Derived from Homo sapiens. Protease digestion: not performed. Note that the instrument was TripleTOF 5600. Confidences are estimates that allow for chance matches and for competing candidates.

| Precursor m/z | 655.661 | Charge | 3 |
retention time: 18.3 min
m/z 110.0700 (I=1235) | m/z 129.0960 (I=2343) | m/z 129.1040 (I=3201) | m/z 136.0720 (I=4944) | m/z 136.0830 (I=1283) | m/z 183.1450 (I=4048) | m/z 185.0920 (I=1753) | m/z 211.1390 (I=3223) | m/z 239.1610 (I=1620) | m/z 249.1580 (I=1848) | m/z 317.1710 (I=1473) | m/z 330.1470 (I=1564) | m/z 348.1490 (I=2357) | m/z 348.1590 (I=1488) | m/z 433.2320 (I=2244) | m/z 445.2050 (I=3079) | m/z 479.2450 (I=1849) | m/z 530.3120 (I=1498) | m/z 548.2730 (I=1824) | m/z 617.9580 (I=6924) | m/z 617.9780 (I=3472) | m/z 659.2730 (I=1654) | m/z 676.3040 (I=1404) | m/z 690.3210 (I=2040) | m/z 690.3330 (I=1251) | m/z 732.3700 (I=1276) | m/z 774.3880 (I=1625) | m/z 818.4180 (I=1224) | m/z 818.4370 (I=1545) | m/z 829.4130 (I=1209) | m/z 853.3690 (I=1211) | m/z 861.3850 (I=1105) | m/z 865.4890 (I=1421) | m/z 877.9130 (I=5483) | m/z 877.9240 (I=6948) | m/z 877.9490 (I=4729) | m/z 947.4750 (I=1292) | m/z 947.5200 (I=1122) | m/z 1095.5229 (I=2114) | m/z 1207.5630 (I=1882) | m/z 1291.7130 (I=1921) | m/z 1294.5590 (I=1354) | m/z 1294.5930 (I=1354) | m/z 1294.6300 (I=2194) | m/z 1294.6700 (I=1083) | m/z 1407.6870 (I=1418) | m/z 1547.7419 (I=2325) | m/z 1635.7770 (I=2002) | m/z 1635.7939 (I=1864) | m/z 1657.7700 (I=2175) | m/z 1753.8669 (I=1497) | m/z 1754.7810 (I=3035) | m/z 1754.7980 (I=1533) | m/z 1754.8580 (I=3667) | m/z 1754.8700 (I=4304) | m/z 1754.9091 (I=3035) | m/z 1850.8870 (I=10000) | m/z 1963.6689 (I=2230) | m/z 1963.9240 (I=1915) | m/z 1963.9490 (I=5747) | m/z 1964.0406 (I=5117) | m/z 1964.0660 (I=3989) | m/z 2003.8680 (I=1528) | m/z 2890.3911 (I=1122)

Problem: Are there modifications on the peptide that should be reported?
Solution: No, there is none to report.

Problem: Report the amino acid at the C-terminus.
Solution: Threonine, i.e. T.

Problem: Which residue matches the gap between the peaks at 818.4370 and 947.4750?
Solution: A difference of 129.0380 is observed; it matches glutamate (E), residue mass 129.0426.

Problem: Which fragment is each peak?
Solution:
- a(2), 183.1450
- b(2), 211.1390
- y(5), 548.2730
- y(17)³⁺, 617.9580
- y(7), 690.3330
- y(8), 818.4370
- y(15)²⁺, 829.4130
- y(16)²⁺, 877.9130
- y(9), 947.4750
- y(11), 1207.5630
- y(12), 1294.5930
- y(13), 1407.6870
- y(15), 1657.7700
- y(16), 1754.7980

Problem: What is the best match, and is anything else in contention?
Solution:
1. IPPSYISEMEKAAKQGDT (secure, 99%)